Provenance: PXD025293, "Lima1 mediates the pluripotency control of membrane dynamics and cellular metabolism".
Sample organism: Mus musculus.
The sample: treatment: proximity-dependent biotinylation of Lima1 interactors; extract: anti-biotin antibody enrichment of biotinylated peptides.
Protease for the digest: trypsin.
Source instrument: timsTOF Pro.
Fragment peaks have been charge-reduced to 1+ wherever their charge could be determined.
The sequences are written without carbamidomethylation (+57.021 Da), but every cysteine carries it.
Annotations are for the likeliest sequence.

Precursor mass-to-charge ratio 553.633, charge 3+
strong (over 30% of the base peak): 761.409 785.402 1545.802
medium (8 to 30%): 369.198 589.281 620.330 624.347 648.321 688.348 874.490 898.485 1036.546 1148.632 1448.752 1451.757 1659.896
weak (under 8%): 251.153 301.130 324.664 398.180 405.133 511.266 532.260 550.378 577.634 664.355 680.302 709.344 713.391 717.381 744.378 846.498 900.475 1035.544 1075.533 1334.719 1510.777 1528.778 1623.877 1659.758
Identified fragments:
301.130	internal NW
369.198	y3
398.180	internal PNW
511.266	b4
532.260	y4
589.281	y5
624.347	b5
648.321	internal PNWLH
688.348	y6
744.378	b6-NH3
761.409	b6
785.402	y7
846.498	a7
874.490	b7
898.485	y8
1035.544	y9
1148.632	y10
1448.752	y12
1528.778	y13-NH3
1545.802	y13
Possible peptides:
#1 LPNWLHLPVGYHGR	high, 99%
Modified residues: none
Formula: C79H115N23O17
Theoretical neutral mass: 1657.8841 Da
Matched intensity: 77%
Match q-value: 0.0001
Protein match: Fumarylacetoacetase (Fah, P35505)
Species: Mus musculus
Peptide ends: one end was not made by the enzyme
Stretches of unproven order: N3-W4, H12-R14